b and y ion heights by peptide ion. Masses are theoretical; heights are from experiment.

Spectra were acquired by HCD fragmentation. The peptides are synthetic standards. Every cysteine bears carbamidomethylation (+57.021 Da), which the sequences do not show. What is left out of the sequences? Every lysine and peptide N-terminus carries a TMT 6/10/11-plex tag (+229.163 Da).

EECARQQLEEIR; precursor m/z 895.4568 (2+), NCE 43
175.119/95 <y1>
288.203/100 <y2>
359.213/31 <b1>
417.246/19 <y3>
488.255/29 <b2>
502.245/3 <b6++>
546.288/6 <y4>
566.274/7 <b7++>
622.816/3 <b8++>
648.286/25 <b3>
651.833/6 <y10++>
659.372/7 <y5>
687.338/15 <b9++>
716.354/6 <y11++>
719.323/18 <b4>
751.859/15 <b10++>
787.431/4 <y6>
808.401/4 <b11++>
875.424/9 <b5>
915.489/9 <y7>
1003.483/6 <b6>
1373.668/5 <b9>
1502.711/4 <b10>
1615.795/2 <b11>

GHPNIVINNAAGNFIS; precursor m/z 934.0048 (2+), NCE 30
219.134/4 <y2>
287.192/6 <b1>
366.202/2 <y3>
424.251/100 <b2>
537.817/24 <b8++>
594.838/49 <b9++>
630.357/93 <b10++>
635.346/16 <b4>
665.875/43 <b11++>
694.386/28 <b12++>
748.430/45 <b5>
751.407/69 <b13++>
824.941/89 <b14++>
847.499/69 <b6>
881.484/6 <b15++>
960.583/46 <b7>
1074.626/19 <b8>
1188.669/14 <b9>
1259.706/19 <b10>
1330.743/12 <b11>
1387.764/6 <b12>
1501.807/3 <b13>

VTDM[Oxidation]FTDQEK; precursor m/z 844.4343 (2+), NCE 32
329.239/57 <b1>
376.276/46 <y1>
430.286/19 <b2>
505.318/16 <y2>
545.313/100 <b3>
633.377/81 <y3>
692.349/7 <b4>
748.404/26 <y4>
839.417/4 <b5>
849.452/22 <y5>
940.465/2 <b6>
996.520/19 <y6>
1055.492/16 <b7>
1143.555/11 <y7>
1183.550/3 <b8>
1258.582/4 <y8>
1312.593/5 <b9>
1359.630/9 <y9>

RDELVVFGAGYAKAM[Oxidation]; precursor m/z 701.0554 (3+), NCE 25
237.090/17 <y2>
421.750/33 <b5++>
443.239/17 <y6++>
471.285/67 <b6++>
544.819/67 <b7++>
573.329/50 <b8++>
594.348/33 <y3>
608.848/100 <b9++>
637.359/67 <b10++>
665.385/50 <y4>
718.890/67 <b11++>
754.409/33 <b12++>
885.470/33 <y6>
941.562/17 <b6>
1013.529/17 <y8>